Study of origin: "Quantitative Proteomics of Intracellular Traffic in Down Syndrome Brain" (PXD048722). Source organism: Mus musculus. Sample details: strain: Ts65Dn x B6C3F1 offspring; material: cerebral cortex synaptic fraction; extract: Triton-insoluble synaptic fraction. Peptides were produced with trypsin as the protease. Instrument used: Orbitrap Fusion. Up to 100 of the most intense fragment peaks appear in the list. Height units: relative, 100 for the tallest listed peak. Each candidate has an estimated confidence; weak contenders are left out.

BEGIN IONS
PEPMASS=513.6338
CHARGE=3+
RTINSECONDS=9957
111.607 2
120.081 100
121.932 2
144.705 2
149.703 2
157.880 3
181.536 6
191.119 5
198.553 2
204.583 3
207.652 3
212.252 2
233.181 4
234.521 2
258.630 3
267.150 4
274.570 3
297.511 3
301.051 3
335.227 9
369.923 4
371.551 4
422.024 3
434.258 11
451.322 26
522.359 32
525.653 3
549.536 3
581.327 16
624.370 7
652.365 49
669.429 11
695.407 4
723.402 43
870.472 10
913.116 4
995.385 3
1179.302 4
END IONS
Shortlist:
1. (+304.21)-EFAAFFAK(+304.21): very high, 99%
PTMs: a TMTpro tag on the N-terminus and a TMTpro tag on K8; Molecular formula: C63[13C]14H113N11[15N]4O17; Monoisotopic mass: 1537.8790 Da; Explained intensity: 77%; Backbone bonds with an ion: 7 of 7; Protein: Exocyst complex component 4 (Exoc4, O35382); Organism: Mus musculus; Order not fixed by the main ion series: none
Matched peaks:
120.081,imm. F
434.258,b1
451.322,y1
522.359,y2
581.327,b2
624.370,a3
652.365,b3
669.429,y3
695.407,a4
723.402,b4
870.472,b5